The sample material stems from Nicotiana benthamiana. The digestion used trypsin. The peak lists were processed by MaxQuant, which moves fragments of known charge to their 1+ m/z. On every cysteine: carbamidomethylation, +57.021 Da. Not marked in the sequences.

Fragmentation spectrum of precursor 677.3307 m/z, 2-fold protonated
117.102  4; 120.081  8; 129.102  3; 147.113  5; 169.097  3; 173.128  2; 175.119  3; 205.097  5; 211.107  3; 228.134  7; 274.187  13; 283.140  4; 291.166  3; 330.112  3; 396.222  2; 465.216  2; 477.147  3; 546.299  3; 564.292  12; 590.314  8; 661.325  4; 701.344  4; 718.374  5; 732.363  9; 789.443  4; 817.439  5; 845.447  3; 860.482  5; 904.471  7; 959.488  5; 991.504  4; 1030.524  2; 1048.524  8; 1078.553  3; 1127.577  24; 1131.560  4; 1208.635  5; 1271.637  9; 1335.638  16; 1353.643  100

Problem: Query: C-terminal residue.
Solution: Lysine, written K.

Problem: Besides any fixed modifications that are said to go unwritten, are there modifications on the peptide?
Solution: None.

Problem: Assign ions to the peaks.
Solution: 147.113 y1 +K, 590.314 y6, 718.374 y7 +Q, 817.439 y8 +V, 904.471 y9 +S, 991.504 y10 +S, 1048.524 y11 +G, 205.097 b2 +FG, 129.102 y1-H2O, 701.344 y7-NH3, 1030.524 y11-H2O, 1131.560 y12-H2O, 120.081 imm F

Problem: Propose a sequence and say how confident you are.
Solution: FGTGSSVQGSDALK
Confidence: 90%

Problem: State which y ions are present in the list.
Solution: y1, y6, y7, y8, y9, y10 and y11.

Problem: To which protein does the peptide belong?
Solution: Protein MODIFIER OF SNC1 11-like (LOC104228744, A0A1U7WQJ9, Nicotiana sylvestris), residues 174 to 187; number of other genes with the same peptide: 2.

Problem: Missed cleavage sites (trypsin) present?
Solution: Missed cleavages: none.